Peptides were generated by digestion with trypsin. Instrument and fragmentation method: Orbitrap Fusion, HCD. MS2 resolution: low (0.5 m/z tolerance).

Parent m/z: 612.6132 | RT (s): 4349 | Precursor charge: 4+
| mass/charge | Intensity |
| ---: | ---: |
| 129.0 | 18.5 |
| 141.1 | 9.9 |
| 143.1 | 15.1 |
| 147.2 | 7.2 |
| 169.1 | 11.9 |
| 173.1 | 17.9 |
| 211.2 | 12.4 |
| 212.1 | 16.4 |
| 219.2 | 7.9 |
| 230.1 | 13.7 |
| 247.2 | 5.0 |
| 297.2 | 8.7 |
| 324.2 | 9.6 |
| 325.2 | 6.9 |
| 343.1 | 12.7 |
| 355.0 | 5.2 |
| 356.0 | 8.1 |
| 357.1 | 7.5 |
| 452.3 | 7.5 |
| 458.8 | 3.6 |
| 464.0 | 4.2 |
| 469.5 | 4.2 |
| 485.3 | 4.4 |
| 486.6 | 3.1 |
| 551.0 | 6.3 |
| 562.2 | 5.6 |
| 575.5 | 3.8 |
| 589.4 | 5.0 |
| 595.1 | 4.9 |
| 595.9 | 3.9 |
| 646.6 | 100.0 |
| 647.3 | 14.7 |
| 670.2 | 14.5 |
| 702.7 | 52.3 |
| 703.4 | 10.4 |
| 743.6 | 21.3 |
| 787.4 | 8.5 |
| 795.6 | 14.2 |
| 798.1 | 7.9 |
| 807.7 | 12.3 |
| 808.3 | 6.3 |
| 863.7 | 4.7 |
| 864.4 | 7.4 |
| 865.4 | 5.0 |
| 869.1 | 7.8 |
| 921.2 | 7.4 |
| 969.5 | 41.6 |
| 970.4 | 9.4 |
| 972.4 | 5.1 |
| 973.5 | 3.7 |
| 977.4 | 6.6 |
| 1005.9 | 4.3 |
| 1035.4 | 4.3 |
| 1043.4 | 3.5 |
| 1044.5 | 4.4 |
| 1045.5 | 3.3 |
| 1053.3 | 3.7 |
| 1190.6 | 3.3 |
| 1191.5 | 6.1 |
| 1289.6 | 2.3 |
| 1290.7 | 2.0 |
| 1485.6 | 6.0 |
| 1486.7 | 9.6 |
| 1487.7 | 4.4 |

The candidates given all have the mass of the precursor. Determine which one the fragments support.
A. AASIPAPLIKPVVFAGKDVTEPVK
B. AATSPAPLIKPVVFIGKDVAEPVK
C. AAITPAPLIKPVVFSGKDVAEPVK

A, namely AASIPAPLIKPVVFAGKDVTEPVK. b and y ions matched: 23 for A, 6 for B and 7 for C.

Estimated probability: 99%
Peak labels:
129.0 y1-18
143.1 b2
147.2 y1
212.1 b3-18
230.1 b3
343.1 b4 or y3
646.6 y18^3+
670.2 y19^3+
703.4 b8-18 or b14^2+
743.6 y14^2+
787.4 y7
807.7 y15^2+
969.5 y18^2+
972.4 y9
973.5 y9 M+1
1043.4 y10
1190.6 y11
1289.6 y12
1290.7 y12 M+1